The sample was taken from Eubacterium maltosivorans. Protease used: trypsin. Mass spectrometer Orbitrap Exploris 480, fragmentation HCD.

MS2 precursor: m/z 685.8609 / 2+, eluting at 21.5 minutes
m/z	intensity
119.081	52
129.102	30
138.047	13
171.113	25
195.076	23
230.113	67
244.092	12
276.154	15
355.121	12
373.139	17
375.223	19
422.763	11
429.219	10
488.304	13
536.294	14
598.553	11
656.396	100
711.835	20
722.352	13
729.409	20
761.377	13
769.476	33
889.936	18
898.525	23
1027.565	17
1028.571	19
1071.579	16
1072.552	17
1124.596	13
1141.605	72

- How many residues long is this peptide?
  12 amino acid residues.

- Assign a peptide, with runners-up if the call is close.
  TQNEELPALVEK
Estimated probability: 99%

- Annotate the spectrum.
  y(2) (276.154); y(3) (375.223); y(4) (488.304); y(6) (656.396); y(7) (769.476); y(8) (898.525); y(9) (1027.565); y(10) (1141.605); b(2) (230.113); y(1)-H2O (129.102); internal NE (244.092); y(9) isotope (1028.571)

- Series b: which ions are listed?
  b2.